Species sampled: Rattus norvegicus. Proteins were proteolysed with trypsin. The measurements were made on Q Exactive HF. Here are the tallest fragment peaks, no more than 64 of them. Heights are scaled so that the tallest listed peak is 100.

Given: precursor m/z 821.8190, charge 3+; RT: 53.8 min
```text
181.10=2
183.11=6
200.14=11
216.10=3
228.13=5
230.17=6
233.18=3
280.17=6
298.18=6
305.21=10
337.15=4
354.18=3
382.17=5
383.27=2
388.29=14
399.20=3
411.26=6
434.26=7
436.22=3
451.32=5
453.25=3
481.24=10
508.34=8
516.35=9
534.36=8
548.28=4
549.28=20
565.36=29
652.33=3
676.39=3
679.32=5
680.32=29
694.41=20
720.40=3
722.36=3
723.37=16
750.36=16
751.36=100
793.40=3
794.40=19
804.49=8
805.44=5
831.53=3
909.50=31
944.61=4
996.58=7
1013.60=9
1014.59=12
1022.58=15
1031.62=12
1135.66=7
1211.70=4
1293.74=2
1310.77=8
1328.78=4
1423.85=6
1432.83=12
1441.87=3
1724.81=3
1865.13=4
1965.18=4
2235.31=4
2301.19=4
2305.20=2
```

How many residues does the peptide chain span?
A total of 18 residues.

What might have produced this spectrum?
1. QVGNVTK(tmtpro)PTVIISQEGGK(tmtpro), probability 0.99

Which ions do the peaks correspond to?
200.14 → a2
228.13 → b2
280.17 → internal PTV-H2O
298.18 → internal PTV
305.21 → tag ion
382.17 → b4-NH3
399.20 → b4
411.26 → internal PTVI
451.32 → y1
481.24 → b5-NH3
508.34 → y2
565.36 → y3
676.39 → y4-H2O
694.41 → y4
805.44 → y5-NH3
909.50 → y6
1013.60 → b7-H2O
1014.59 → b7-NH3
1022.58 → y7
1031.62 → b7
1135.66 → y8
1211.70 → b9-H2O
1310.77 → b10-H2O
1328.78 → b10
1423.85 → b11-H2O
1432.83 → y11
1441.87 → b11
1865.13 → y12